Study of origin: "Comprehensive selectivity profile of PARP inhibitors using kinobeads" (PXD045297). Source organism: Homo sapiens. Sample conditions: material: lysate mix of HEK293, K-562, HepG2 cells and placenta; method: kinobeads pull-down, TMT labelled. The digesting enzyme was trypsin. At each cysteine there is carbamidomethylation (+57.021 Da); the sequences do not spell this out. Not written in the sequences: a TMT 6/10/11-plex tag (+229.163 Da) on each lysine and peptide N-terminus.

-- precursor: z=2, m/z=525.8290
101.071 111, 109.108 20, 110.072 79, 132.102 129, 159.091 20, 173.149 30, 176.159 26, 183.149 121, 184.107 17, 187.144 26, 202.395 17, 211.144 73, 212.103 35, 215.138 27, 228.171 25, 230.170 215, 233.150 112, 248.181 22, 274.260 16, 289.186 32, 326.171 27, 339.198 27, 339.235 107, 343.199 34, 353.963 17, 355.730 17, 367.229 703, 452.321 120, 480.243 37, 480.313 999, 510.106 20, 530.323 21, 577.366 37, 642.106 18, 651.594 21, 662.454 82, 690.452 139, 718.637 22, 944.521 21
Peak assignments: {"b2+": 480.313, "b1+": 367.229, "whole tag": 230.170, "b4+": 690.452, "y1+": 132.102, "IP-CO internal": 183.149, "a2+": 452.321, "y2+": 233.150, "imm. Q": 101.071, "a1+": 339.235, "a4+": 662.454, "imm. H": 110.072, "IP internal": 211.144, "b3+": 577.366, "y3-H2O+": 343.199, "y2-H2O+": 215.138}
Peptide: HIPLQTL, 99%
Mods: only the fixed ones
Precursor error: -0.2 ppm
Share of listed intensity explained: 85%
Bonds covered: 6 of 6
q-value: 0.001
Taxon: Homo sapiens
Peptide ends: one end was not made by the enzyme